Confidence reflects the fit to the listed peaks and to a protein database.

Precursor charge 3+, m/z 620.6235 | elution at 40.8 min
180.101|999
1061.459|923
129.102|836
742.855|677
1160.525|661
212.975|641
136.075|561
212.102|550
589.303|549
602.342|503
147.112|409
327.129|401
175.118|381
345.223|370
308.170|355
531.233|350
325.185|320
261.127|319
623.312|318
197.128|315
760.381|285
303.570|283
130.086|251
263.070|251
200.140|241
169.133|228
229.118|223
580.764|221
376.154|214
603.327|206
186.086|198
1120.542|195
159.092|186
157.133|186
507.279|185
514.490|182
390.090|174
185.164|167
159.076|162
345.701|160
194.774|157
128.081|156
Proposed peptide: IM(+15.99)DPNIVGS(+27.99)EHYDVAR (85%)
Modified residues: oxidation on M2 and formylation on S9 | Formula: C79H122N22O28S | Theoretical neutral mass: 1858.8520 Da | Intensity explained: 40% | Measured neutral mass: 1858.849 Da
Peaks accounted for:
y(1)+ 175.12
y(3)+ 345.22
y(5)+ 623.31
y(9)+ 1061.46
y(9)++ 531.23
y(10)+ 1160.53
y(10)++ 580.76
y(13)++ 742.86
b(2)+ 261.13
b(3)+ 376.15
b(2)-CH4SO+ 197.13
internal PNI 325.19
internal DPN 327.13
immonium Y 136.08

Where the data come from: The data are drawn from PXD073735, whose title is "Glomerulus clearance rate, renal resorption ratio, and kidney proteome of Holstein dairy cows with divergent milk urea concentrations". Sampled organism(s): Bos taurus. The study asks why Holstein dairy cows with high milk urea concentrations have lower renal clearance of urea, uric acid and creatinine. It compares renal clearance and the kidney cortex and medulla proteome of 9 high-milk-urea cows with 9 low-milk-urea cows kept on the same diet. Recorded for this sample: strain: German Holstein; material: kidney cortex and medulla; medium: total mixed ration, 15% crude protein. Protein cleavage by trypsin. What were the spectra measured on? Q Exactive HF.